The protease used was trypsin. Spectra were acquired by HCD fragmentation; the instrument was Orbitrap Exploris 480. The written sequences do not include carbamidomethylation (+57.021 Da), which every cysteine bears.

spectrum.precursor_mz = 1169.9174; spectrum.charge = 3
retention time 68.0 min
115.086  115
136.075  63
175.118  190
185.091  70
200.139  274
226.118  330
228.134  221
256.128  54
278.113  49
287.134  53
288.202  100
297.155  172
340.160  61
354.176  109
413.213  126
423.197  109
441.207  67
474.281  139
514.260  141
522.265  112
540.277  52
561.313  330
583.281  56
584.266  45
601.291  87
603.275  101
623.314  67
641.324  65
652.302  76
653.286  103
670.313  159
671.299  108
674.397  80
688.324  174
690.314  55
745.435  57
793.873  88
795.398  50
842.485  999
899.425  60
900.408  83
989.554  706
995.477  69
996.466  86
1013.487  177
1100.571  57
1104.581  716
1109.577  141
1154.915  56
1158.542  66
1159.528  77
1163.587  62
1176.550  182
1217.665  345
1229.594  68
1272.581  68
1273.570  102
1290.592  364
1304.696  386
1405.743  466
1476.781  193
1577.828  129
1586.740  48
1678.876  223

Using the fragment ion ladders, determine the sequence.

The neutral mass of the precursor (m/z 1169.9174, 3+) is 3506.730 Da.

y ions: C-terminus first, starting mass water plus a proton (19.018):
y1 175.118: +156.100 = R
y2 288.202: +113.084 = L/I
y3 474.281: +186.079 = W
y4 561.313: +87.032 = S
y5 674.397: +113.084 = L/I
y6 745.435: +71.038 = A
y7 842.485: +97.050 = P
y8 989.554: +147.069 = F
y9 1104.581: +115.027 = D
y10 1217.665: +113.084 = L/I
y11 1304.696: +87.031 = S
y12 1405.743: +101.047 = T
y13 1476.781: +71.038 = A
y14 1577.828: +101.047 = T
y15 1678.876: +101.048 = T
Last y -> MH+ (whole peptide): 1828.86 = a gap that this step does not resolve

b ions, from the N-terminus, starting at a proton (1.007):
b2 228.134: +227.127 = a mass that would fit A + R, or L/I + N, or Q + V
b4 413.213: +185.079 = a mass that would fit A + N, or G + Q
b5 514.260: +101.047 = T
b6 601.291: +87.031 = S
b7 688.324: +87.033 = S
b9 900.408: +212.084 = a mass that would fit D + P
b10 1013.487: +113.079 = L/I
b11 1176.550: +163.063 = Y
b12 1290.592: +114.042 = N
b ion 1586.740: +296.148 = a gap that this step does not resolve

Given the precursor mass, the b ion at 1586.740 and the y ion at 1678.876 break bonds that are 243.13 apart: a mass that would fit D + K, or R + S

Result: [227.127 Da][185.079 Da]TSS[212.084 Da]LYN[296.148 Da][243.13 Da]TTATSLDFPALSWLR, incomplete where a mass is shown. L = Leu or Ile.

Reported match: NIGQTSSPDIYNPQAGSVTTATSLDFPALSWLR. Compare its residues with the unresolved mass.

NI weighs 227.127, for the gap of 227.127.
GQ weighs 185.080, for the gap of 185.079.
PD weighs 212.080, for the gap of 212.084.
PQA weighs 296.148, for the gap of 296.148.
GSV weighs 243.122, for the gap of 243.13.
The whole peptide comes to 3506.732 Da, against 3506.730 measured.

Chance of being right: 0.99
Peaks accounted for:
mz,ion
842.485,y7
1104.581,y9
989.554,y8
1405.743,y12
1304.696,y11
1290.592,b12
1217.665,y10
226.118,int(PQ)
561.313,y4
200.139,a2
1678.876,y15
228.134,b2
1476.781,y13
175.118,y1
1176.550,b11
1013.487,b10
688.324,b7
297.155,int(PQA)
670.313,b7-H2O
1109.577,y21(2+)
514.260,b5
474.281,y3
1577.828,y14
413.213,b4
354.176,int(PQAG)
671.299,b7-NH3
1273.570,b12-NH3
603.275,int(PDIYN)
288.202,y2
601.291,b6
996.466,b10-NH3
900.408,b9
674.397,y5
1159.528,b11-NH3
185.091,int(SP)
995.477,b10-H2O
1272.581,b12-H2O
441.207,int(PQAGS)
1158.542,b11-H2O
136.075,imm Y
340.160,int(NPQ)
1100.571,y21-H2O(2+)
745.435,y6
583.281,b6-H2O
287.134,int(GQT)
540.277,int(PQAGSV)
278.113,int(YN)
1586.740,b15
584.266,b6-NH3